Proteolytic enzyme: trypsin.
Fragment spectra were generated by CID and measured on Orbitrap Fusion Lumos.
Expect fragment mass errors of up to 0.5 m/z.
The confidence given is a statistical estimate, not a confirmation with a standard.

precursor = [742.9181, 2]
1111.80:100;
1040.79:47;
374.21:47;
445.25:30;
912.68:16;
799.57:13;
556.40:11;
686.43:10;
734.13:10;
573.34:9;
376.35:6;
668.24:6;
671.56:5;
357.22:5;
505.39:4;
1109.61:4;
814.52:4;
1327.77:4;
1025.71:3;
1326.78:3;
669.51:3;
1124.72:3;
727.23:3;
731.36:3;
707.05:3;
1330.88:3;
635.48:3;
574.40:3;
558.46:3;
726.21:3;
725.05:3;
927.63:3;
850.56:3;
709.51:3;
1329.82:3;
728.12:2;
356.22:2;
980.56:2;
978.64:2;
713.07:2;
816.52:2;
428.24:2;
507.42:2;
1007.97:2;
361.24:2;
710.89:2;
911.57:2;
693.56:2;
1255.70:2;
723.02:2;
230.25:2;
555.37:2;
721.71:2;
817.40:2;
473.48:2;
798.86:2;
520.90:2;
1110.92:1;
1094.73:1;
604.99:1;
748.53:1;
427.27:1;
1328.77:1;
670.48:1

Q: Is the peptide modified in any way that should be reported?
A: Yes, it has a TMT 6/10/11-plex tag on the N-terminus.

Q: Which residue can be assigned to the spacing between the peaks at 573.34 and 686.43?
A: A residue mass of 113.08, that of leucine or isoleucine (L/I), matches the observed gap of 113.09.

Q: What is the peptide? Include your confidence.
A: (+229.16)-SLQLQLQAPSGN (0.99)

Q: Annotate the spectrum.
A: 356.22 y4-H2O | 357.22 y4-NH3 | 374.21 y4 | 428.24 y5-NH3 | 445.25 y5 | 555.37 y6-H2O | 556.40 y6-NH3 | 558.46 b3 | 573.34 y6 | 574.40 y6 iso1 | 671.56 b4 | 686.43 y7 | 734.13 p-H2O++ | 799.57 b5 | 814.52 y8 | 912.68 b6 | 927.63 y9 | 1040.79 b7 | 1094.73 b8-NH3 | 1111.80 b8